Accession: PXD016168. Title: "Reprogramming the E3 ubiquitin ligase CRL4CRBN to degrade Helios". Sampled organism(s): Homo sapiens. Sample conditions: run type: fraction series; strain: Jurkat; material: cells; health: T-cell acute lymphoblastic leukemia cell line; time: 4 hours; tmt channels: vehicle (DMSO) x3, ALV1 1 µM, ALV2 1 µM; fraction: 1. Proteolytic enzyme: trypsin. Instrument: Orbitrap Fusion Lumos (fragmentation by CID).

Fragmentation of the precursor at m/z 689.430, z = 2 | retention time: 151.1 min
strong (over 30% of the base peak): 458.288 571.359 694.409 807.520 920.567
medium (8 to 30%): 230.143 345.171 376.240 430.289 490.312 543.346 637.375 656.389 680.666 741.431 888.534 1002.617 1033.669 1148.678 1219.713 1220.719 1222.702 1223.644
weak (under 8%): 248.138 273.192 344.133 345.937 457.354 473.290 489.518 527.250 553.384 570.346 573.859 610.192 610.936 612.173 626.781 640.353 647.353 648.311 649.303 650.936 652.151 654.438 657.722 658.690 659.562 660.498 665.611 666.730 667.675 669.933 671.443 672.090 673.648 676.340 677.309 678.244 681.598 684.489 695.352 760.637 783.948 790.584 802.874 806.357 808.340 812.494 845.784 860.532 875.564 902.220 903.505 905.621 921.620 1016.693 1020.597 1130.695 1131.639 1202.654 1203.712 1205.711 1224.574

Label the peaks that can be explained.
y2 490.31
y3 637.38
y4 694.41
y5 807.52
y6 920.57
y7 1033.67
b2 458.29
b3 571.36
b6 888.53
b7 1002.62
y2-17 473.29
a2 430.29
a6 860.53

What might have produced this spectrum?
[TMT6plex]-DLLLGFNK[TMT6plex] - very strong, 99%

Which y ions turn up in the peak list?
y2, y3, y4, y5, y6 and y7.

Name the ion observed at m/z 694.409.
m/z 694.409 is assigned as y4, that is, the last 4 residues (GFNK), charge 1+.